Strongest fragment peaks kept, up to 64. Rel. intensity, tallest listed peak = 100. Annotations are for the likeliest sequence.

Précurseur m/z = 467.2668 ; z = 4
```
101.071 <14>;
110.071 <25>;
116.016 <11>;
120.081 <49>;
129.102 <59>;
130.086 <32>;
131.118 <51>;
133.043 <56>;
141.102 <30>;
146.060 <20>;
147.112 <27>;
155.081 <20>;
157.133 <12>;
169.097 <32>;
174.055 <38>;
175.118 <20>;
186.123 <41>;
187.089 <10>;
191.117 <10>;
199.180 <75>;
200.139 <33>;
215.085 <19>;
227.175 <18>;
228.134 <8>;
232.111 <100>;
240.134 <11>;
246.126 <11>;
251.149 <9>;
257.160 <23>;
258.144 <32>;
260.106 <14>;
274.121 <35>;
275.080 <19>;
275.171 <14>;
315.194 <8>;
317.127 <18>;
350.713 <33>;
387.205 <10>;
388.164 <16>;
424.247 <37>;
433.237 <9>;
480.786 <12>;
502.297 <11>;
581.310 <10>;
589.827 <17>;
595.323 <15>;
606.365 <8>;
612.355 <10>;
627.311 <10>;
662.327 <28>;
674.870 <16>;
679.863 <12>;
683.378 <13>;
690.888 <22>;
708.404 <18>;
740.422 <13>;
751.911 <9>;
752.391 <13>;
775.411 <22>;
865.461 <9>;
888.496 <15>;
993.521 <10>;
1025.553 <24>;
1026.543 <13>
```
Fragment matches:
101.071	imm(Q)
110.071	imm(H)
129.102	y(1)-H2O
130.086	y(1)-NH3
133.043	imm(C(cam))
147.112	y(1)
199.180	a(2)
227.175	b(2)
257.160	y(2)-H2O
258.144	y(2)-NH3
275.171	y(2)
317.127	internal-C(+57.02)VG
387.205	b(3)
388.164	internal-LC(+57.02)N
502.297	y(4)
662.327	y(5)
690.888	y(11)(2+)
740.422	y(12)(2+)
775.411	y(6)
888.496	y(7)
1025.553	y(8)
Plausible peptides: {"LLC(+57.02)VGLK(+57.02)HLLC(+57.02)NLQK": "70%", "other": "30%"}

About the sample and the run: The analysed material came from Mus musculus. The enzyme used for digestion was trypsin. Acquired on Q Exactive HF with HCD.